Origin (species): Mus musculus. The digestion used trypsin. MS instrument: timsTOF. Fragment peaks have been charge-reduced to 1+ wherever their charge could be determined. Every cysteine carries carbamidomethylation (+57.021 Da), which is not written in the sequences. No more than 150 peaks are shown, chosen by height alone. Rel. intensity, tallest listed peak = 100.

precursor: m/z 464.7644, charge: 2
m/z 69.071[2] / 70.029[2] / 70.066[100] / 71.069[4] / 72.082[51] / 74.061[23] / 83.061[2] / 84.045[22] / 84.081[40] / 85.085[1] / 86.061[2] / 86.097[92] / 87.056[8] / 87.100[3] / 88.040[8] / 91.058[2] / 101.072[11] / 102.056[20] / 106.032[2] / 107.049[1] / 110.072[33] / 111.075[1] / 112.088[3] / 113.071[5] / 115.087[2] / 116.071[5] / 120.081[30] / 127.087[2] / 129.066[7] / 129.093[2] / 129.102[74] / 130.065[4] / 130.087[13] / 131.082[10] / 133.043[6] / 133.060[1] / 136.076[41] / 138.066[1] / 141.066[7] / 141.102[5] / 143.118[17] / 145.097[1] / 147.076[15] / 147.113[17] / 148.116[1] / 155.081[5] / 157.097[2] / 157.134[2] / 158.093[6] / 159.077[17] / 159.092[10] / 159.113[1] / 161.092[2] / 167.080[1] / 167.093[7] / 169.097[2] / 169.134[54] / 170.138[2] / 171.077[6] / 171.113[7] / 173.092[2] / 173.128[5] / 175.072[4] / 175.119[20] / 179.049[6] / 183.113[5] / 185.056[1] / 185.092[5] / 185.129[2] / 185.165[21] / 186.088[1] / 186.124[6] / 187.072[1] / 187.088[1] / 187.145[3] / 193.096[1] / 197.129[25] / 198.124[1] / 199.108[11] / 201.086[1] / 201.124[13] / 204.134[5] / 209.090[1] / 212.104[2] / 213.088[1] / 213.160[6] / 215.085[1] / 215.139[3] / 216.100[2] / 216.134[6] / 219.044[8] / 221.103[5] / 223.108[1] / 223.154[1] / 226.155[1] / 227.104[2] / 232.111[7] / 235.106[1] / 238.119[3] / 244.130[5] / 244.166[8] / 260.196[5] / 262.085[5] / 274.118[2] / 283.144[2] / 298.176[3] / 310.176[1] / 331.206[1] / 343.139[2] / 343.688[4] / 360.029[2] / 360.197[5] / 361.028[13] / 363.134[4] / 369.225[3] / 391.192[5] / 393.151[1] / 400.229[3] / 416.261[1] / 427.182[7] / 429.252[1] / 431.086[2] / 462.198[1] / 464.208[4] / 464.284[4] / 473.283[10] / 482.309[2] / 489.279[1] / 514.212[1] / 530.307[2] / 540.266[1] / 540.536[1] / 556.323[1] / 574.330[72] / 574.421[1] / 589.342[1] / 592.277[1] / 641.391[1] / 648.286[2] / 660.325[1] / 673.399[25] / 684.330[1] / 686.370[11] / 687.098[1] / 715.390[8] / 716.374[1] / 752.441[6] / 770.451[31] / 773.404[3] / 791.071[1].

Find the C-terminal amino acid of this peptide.
Arginine [R].

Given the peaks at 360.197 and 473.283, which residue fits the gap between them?
Gap: 113.086 | Match: leucine or isoleucine (L/I) | Residue mass: 113.084

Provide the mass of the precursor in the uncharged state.
Using (m/z − 1.00728) × 2, the mass is 927.514 Da.

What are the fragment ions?
P immonium at 70.066 | P immonium M+1 at 71.069 | V immonium at 72.082 | T immonium at 74.061 | L/I immonium at 86.097 | N immonium at 87.056 | L/I immonium M+1 at 87.100 | R-NH3 immonium at 112.088 | a2 at 131.082 | b2-H2O at 141.066 | y1-NH3 at 158.093 | b2 at 159.077 | y1 at 175.119 | b3-H2O at 238.119 | internal PVT at 298.176 | y3 at 360.197 | y4 at 473.283 | y5-H2O at 556.323 | y5 at 574.330 | y6 at 673.399 | y7-H2O at 752.441 | y7 at 770.451

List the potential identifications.
ASPVTLNAR
Probability correct: 99%
Alternative assignments: -

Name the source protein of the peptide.
Anionic trypsin-2 (Prss2, P07146), residues 114 to 122 (shared; other genes: 2).

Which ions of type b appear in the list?
b2.

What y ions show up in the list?
y1, y3, y4, y5, y6 and y7.

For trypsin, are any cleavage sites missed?
No missed sites.